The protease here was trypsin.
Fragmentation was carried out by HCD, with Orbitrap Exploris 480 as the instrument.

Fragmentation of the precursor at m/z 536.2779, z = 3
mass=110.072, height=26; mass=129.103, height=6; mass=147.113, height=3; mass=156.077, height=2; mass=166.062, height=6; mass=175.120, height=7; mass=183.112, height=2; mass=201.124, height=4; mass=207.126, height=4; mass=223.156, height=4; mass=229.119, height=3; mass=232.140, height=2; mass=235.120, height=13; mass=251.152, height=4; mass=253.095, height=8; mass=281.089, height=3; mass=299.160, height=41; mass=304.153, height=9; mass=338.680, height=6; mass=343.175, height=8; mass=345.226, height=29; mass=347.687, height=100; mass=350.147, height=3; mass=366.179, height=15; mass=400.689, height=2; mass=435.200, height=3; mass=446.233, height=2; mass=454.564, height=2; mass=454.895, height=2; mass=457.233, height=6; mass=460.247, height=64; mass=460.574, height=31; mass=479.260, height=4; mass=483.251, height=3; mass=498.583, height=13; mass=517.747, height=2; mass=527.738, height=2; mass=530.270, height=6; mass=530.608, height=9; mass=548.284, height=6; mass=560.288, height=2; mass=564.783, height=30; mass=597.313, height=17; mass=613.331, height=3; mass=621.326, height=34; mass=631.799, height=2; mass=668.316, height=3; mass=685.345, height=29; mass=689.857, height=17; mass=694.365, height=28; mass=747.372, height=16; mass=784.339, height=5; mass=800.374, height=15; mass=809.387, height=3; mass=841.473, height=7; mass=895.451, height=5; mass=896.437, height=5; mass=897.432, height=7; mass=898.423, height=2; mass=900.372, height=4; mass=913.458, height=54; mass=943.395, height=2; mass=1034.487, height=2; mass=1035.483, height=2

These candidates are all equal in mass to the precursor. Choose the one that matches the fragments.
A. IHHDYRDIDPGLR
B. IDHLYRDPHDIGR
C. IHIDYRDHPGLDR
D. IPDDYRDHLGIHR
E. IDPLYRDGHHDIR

IDHLYRDPHDIGR, option B. The number of matched b and y ions is 5 for A, 19 for B, 12 for C, 2 for D and 4 for E.

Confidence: secure
Fragment annotation: y1 (175.120); y2 (232.140); y3 (345.226); y5 (597.313); y5++ (299.160); y6 (694.365); y6++ (347.687); y7 (809.387); y8++ (483.251); y9++ (564.783); y10++ (621.326); y11++ (689.857); y12++ (747.372); y12+++ (498.583); b2 (229.119); b3 (366.179); b4 (479.260); b7 (913.458); b7++ (457.233); b10++ (631.799); y6-H2O++ (338.680); b7-H2O (895.451); b7-NH3 (896.437); a2 (201.124); prec-H2O+++ (530.270); int PH-CO (207.126); int HL-CO (223.156); int PH (235.120); int HL (251.152); int DH (253.095); int DPH (350.147); int YRD (435.200); int LYRD (548.284); H immonium (110.072); prec-H2O+++ isotope (530.608)